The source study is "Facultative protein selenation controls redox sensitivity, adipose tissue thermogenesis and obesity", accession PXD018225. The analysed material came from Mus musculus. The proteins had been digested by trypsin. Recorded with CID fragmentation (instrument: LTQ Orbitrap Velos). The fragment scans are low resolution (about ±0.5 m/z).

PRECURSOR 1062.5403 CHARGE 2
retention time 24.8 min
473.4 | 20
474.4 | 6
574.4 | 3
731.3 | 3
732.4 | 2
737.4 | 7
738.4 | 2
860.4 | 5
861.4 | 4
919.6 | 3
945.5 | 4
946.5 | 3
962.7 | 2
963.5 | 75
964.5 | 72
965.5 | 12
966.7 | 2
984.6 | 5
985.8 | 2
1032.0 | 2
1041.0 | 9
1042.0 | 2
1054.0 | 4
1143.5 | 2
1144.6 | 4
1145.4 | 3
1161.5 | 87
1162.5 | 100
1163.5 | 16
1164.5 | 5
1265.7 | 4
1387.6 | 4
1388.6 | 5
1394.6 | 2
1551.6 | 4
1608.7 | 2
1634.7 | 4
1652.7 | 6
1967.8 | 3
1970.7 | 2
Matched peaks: 737.4: y4; 963.5: y6 +PE; 731.3: b4; 860.4: b5 +E; 1161.5: b7 +WD; 1387.6: b9 +PE; 945.5: y6-H2O; 1143.5: b7-H2O; 1144.6: b7-NH3; 473.4: y2 or b2; 732.4: b4 isotope; 738.4: y4 isotope; 1145.4: b7-NH3 isotope
What it could be: {"[TMT6plex]-SREEEWDPEYTPK[TMT6plex]": "99%"}
Modifications: a TMT 6/10/11-plex tag on the N-terminus and a TMT 6/10/11-plex tag on K13
Mass error: +3.9 ppm
Matched intensity: 43%
Backbone bonds with an ion: 4 of 12
Source protein: Thyroid hormone receptor-associated protein 3 (Thrap3, Q569Z6)
Position in protein: 860-872
Precursor neutral mass: 2123.066 Da
Order not shown by the fragments: S1-E4, W6-D7, P8-E9, Y10-K13